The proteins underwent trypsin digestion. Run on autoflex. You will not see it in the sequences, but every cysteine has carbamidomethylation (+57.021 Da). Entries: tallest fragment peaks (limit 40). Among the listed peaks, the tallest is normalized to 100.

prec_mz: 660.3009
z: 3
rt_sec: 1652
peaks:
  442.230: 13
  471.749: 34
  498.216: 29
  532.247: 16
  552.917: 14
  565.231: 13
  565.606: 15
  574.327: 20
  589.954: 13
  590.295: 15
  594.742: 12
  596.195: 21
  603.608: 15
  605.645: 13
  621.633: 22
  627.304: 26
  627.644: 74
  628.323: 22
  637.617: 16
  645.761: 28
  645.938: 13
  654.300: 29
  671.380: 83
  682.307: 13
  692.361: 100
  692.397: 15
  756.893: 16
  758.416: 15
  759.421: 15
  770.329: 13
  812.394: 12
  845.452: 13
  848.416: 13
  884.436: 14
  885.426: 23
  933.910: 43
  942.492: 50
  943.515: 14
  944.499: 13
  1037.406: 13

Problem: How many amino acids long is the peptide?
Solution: It contains 18 residues.

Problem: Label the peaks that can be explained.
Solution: y13++ = 692.361 | y6 = 671.380 | precursor-H3PO4+++ = 627.644 | y9 = 942.492 | y9++ = 471.749 | b5-H3PO4 = 498.216 | precursor-H2O+++ = 654.300 | b12-H2O++ = 645.761 | b5 = 596.195 | y5 = 574.327 | y14++ = 756.893 | y16+++ = 603.608 | y7 = 758.416 | y17-H3PO4++ = 884.436 | EPSK internal = 442.230 | y8 = 845.452 | b7-H3PO4 = 682.307 | b9 = 1037.406 | y15-H2O++ = 812.394

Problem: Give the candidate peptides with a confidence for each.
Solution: LGS(+79.97)EEPSKEPSSPSAQLR [99%]